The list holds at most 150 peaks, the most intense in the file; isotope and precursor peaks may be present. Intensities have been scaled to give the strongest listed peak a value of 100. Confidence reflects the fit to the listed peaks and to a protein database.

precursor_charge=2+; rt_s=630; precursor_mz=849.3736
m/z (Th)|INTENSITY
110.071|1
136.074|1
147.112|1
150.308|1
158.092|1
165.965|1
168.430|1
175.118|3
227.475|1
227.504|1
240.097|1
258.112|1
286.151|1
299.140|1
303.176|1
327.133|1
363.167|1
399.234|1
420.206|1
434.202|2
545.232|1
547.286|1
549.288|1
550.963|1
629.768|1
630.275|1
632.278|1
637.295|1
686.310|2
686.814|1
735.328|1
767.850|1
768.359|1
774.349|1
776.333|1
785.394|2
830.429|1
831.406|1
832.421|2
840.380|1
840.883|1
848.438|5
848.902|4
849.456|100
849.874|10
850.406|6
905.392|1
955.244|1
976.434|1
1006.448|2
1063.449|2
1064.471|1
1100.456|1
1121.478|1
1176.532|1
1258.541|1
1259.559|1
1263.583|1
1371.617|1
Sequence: YYLHDDREGEGSEK (very high, 99%)
Modifications: none; Chemical formula: C72H104N20O28; Intensity explained: 11%; Bonds covered: 8 of 13; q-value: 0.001; Protein match: Thyroid hormone receptor associated protein 3 (THRAP3, A0A3Q1NI32); Position in protein: 883-896; Protein's organism: Bos taurus; Observed mass: 1696.733 Da; Order taken from the database: D6-R7, E8-E10, G11-E13
Peak annotations:
| m/z | ion |
|---|---|
| 147.112 | y1 |
| 420.206 | y4 |
| 735.328 | y7 |
| 1006.448 | y9 |
| 1121.478 | y10 |
| 1258.541 | y11 |
| 629.768 | y11++ |
| 1371.617 | y12 |
| 686.310 | y12++ |
| 767.850 | y13++ |
| 327.133 | b2 |
| 776.333 | b13++ |
| 299.140 | a2 |
| 840.380 | p-H2O++ |
| 110.071 | immonium H |
| 136.074 | immonium Y |
| 630.275 | y11++ M+1 |
| 686.814 | y12++ M+1 |
| 840.883 | p-H2O++ M+1 |

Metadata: The sample derives from Bos taurus. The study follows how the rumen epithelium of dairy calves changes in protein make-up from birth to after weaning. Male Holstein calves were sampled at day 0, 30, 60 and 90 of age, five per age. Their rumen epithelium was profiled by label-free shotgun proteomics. Recorded for this sample: strain: Holstein; material: rumen epithelium. The digestion used trypsin. Mass spectrometer: Q Exactive HF. Fragmentation method: HCD.